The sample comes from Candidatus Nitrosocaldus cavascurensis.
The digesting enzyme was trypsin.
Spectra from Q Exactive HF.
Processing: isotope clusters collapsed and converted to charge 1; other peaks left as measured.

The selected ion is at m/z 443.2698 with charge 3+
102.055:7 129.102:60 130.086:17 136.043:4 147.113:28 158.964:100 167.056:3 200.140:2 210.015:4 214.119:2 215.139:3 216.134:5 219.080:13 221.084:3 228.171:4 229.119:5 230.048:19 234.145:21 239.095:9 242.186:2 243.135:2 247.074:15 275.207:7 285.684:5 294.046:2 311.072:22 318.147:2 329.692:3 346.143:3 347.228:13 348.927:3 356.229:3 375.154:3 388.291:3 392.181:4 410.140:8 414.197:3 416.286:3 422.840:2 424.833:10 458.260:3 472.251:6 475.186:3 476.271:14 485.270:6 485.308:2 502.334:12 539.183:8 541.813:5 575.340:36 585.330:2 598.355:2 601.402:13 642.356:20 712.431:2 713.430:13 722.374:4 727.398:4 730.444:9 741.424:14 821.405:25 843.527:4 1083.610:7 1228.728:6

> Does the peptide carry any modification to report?
No modifications to list.

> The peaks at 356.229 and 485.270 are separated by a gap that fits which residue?
Observed difference: 129.041. Matching residue: glutamate (E). Residue mass: 129.043.

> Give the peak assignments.
102.055 is immonium E | 129.102 is y(1)-H2O | 130.086 is y(1)-NH3 | 147.113 is y(1) | 228.171 is b(2) | 275.207 is y(2) | 356.229 is b(3) | 388.291 is y(3) | 485.270 is b(4) | 485.308 is y(4)-NH3 | 502.334 is y(4) | 541.813 is y(9)-H2O++ | 598.355 is b(5) | 601.402 is y(5) | 712.431 is y(6)-H2O | 727.398 is b(6) | 730.444 is y(6) | 843.527 is y(7) | 1083.610 is y(9)-NH3 | 1228.728 is y(10)

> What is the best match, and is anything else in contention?
VKQEIEVNIKK
Estimated probability: 0.99